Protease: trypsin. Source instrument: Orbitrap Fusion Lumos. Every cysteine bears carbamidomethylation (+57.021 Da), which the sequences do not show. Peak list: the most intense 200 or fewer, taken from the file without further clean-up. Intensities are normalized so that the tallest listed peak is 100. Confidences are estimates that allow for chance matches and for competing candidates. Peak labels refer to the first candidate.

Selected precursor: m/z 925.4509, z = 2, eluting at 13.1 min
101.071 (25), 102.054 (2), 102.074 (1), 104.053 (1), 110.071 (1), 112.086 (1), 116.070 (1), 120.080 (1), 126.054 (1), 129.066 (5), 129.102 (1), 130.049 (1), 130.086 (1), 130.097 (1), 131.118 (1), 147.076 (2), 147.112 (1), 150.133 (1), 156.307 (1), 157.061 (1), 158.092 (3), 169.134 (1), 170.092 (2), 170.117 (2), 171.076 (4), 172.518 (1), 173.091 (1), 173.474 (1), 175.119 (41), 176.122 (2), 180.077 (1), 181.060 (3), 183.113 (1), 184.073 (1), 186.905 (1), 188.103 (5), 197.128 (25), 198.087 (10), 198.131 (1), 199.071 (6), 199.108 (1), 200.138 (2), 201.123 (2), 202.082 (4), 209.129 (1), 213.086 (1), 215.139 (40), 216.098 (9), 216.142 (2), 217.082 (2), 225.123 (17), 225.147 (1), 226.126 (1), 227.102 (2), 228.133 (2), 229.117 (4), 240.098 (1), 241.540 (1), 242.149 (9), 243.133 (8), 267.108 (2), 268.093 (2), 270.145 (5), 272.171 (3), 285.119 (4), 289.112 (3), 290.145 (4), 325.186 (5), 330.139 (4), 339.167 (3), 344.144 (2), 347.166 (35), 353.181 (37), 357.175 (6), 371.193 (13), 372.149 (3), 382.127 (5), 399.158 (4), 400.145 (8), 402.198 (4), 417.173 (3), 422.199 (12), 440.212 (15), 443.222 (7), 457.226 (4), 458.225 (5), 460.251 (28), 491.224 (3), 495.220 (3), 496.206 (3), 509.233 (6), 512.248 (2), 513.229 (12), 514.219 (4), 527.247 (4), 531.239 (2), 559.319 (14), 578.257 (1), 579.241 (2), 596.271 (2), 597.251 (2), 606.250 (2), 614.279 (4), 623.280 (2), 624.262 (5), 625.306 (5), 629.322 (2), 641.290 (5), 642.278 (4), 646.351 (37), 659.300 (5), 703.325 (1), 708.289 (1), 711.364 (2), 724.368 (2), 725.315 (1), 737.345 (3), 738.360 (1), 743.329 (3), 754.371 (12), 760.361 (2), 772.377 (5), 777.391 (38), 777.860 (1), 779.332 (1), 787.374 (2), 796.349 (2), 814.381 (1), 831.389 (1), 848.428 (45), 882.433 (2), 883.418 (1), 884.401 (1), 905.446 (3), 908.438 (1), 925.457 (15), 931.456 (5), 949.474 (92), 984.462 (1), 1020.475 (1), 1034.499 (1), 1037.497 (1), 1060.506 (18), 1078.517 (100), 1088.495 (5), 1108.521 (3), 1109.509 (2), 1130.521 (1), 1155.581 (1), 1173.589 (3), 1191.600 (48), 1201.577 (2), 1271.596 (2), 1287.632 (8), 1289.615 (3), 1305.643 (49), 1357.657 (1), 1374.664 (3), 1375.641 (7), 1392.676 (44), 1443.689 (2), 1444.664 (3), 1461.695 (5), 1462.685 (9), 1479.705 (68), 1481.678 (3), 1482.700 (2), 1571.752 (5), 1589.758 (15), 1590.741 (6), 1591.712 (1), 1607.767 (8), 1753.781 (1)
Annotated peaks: 175.12 y1, 290.15 y2, 347.17 y3, 460.25 y4, 559.32 y5, 646.35 y6, 777.39 y7, 848.43 y8, 949.47 y9, 1078.52 y10, 1191.60 y11, 1305.64 y12, 1392.68 y13, 1479.71 y14, 1607.77 y15, 243.13 b2, 371.19 b3, 458.23 b4, 659.30 b6, 772.38 b7, 158.09 y1-17, 330.14 y3-17, 443.22 y4-17, 629.32 y6-17, 760.36 y7-17, 931.46 y9-18, 1060.51 y10-18, 1173.59 y11-18, 1287.63 y12-18, 1374.66 y13-18, 1375.64 y13-17, 1461.70 y14-18, 1462.69 y14-17, 1589.76 y15-18, 1590.74 y15-17, 225.12 b2-18, 353.18 b3-18, 440.21 b4-18, 527.25 b5-18, 641.29 b6-18, 642.28 b6-17, 754.37 b7-18, 883.42 b8-18, 884.40 b8-17, 984.46 b9-18, 102.05 a1, 215.14 a2, 173.09 internal TA, 184.07 internal SN-18, 188.10 internal QS-28, 198.09 internal QS-18, 200.14 internal NL-28, 202.08 internal SN, 216.10 internal QS, 228.13 internal NL, 242.15 internal IQ, 289.11 internal SSN, 339.17 internal NLE-18, 357.18 internal NLE, 402.20 internal SSNL, 417.17 internal QSSN, 101.07 imm Q, 104.05 imm M, 112.09 imm R-17, 102.07 imm Q isotope, 176.12 y1 isotope, 216.14 a2 isotope, 226.13 b2-18 isotope
Sequence: EIQSSNLETAMSVIGDR
ID confidence: very strong
Modifications: none; Chemical formula: C75H128N22O30S; Mass error: -0.8 ppm; Intensity explained: 78%; Bond coverage: 15 of 16; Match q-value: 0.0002; Residues the ladder does not order: E1-I2